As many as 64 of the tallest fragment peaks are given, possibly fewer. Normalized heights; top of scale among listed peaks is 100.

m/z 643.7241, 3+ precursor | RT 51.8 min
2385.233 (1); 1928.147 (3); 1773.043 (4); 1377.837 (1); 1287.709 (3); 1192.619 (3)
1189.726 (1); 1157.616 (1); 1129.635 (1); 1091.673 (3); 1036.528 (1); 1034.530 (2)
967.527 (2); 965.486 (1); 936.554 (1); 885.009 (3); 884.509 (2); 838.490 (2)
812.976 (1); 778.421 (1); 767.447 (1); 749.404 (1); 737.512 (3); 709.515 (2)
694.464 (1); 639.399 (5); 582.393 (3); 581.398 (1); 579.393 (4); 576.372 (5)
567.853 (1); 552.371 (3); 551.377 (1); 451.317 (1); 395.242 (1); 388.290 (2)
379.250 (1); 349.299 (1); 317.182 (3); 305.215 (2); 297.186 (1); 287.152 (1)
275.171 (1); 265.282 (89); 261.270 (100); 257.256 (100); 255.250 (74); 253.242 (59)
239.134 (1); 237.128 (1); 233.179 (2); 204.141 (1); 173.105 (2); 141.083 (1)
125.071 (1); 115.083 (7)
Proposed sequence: (+304.21)-K(+304.21)PQEAQSTK(+304.21) (confidence 0.90)
PTMs: a TMTpro tag on the N-terminus, a TMTpro tag on K1 and a TMTpro tag on K9 | Theoretical neutral mass: 1928.1513 Da | Precursor mass error: -0.4 ppm | Cleavages seen: 7 of 8 | Order not shown by the fragments: P2-Q3
Ion assignments: 451.317 [y1], 552.371 [y2], 639.399 [y3], 767.447 [y4], 838.490 [y5], 967.527 [y6], 1192.619 [y8], 737.512 [b1], 1091.673 [b4], 709.515 [a1], 305.215 [intact tag]

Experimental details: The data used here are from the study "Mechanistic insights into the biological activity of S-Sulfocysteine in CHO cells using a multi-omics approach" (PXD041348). The biological source of the sample is Cricetulus griseus. Sample details: run type: fraction series; strain: CHO-K1 GS; material: cells; extract: tryptic peptides, high pH reversed-phase fraction; fraction: fraction 3. Proteolytic enzyme: trypsin. Spectra from timsTOF Pro.